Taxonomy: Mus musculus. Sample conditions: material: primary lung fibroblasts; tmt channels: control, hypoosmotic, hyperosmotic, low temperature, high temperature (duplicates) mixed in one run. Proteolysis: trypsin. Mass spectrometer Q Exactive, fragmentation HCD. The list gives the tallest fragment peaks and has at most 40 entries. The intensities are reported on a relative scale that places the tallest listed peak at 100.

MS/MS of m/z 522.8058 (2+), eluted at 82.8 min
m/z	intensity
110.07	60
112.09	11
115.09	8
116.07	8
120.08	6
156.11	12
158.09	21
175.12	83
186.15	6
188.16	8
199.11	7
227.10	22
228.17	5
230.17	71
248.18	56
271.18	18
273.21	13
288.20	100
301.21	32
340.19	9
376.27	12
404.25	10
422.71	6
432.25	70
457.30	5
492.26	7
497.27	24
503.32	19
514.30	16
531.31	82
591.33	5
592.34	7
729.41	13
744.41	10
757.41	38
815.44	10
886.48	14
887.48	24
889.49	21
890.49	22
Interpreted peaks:
ion	m/z
imm R-NH3	112.09
y1-NH3	158.09
y1	175.12
internal PE-CO	199.11
internal PE	227.10
tag ion	230.17
y2-NH3	271.18
a1	273.21
y2	288.20
b1	301.21
internal PEL	340.19
a2	404.25
b2	432.25
y4-NH3	497.27
a3	503.32
y4	514.30
b3	531.31
a5	729.41
y6	744.41
b5	757.41
Peptide: (tmt)-AMVPELR
Estimated probability: 0.98
Runners-up: n/a
PTMs: a TMT 6/10/11-plex tag on the N-terminus | Formula: C43[13C]4H82N11[15N]O12S | Theoretical neutral mass: 1043.6000 Da | Explained intensity: 69% | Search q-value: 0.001 | Precursor neutral mass: 1043.597 Da